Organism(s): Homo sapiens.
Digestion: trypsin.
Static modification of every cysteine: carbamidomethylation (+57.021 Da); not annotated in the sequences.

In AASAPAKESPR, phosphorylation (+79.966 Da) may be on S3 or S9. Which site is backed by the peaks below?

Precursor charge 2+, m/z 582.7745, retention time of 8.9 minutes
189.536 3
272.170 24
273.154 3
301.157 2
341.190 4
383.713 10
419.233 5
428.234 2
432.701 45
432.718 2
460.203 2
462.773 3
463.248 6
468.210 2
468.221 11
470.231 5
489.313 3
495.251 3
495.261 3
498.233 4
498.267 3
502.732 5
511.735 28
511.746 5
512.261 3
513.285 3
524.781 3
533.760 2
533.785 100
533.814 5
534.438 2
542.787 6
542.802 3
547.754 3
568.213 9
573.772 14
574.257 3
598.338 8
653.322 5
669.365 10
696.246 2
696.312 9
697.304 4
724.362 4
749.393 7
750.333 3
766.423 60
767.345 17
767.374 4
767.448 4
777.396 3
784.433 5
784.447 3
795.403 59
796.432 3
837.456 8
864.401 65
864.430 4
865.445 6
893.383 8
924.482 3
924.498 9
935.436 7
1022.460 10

Placement on S9 fits y7(2+) at 432.701, y6 at 767.345 and y7 at 864.401; placement on S3 does not. The site is S9: AASAPAKES[+79.9663]PR.

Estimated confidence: confident
What each peak is: y2 +PR (272.170); y4 +ES[+79.9663] (568.213); y5 +K (696.312); y6 +A (767.345); y7 +P (864.401); y7(2+) (432.701); y8 +A (935.436); y8(2+) (468.221); y9 +S (1022.460); y9(2+) (511.735); b9 (893.383); y3-H3PO4 (341.190); y4-H3PO4 (470.231); y5-H3PO4 (598.338); y6-H3PO4 (669.365); y6-NH3 (750.333); y7-H3PO4 (766.423); y7-H3PO4(2+) (383.713); y8-H3PO4 (837.456); y8-H3PO4(2+) (419.233); y9-H3PO4 (924.482); y9-H2O(2+) (502.732); y10-H3PO4(2+) (498.267); b9-H3PO4 (795.403); precursor-H3PO4(2+) (533.785); precursor-H2O(2+) (573.772); precursor-NH3(2+) (574.257)